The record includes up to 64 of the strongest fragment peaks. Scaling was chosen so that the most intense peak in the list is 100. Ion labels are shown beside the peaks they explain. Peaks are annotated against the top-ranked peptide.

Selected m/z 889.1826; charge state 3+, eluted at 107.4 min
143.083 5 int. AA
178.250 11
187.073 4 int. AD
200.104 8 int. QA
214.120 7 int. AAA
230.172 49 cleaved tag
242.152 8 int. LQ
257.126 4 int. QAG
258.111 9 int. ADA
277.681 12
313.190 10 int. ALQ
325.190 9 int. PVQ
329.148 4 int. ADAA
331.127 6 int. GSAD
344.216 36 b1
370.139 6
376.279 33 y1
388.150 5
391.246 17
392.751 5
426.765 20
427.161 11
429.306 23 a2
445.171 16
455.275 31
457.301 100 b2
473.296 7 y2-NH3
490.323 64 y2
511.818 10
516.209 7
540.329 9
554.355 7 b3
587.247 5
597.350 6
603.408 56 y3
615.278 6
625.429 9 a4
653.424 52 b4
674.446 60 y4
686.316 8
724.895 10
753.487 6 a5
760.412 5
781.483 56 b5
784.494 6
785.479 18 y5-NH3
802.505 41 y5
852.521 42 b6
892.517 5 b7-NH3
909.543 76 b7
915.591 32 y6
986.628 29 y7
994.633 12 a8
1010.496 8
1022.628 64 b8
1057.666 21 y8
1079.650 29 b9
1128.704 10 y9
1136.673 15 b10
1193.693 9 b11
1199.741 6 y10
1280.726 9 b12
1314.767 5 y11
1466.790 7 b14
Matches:
  [TMT6plex]-NIPVQAGLGGGSADAAAALQALNK[TMT6plex], 0.99
Mods: a TMT 6/10/11-plex tag on the N-terminus and a TMT 6/10/11-plex tag on K24; Error: +11.1 ppm; Intensity explained: 83%; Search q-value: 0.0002; Species: Desulfitobacterium hafniense; Stretches of unproven order: none

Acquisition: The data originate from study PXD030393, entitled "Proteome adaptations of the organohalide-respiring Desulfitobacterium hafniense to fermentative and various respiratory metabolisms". The sample originates from Desulfitobacterium hafniense DCB-2. Proteins were digested with trypsin. MS instrument: Orbitrap Fusion Lumos | fragmentation: HCD.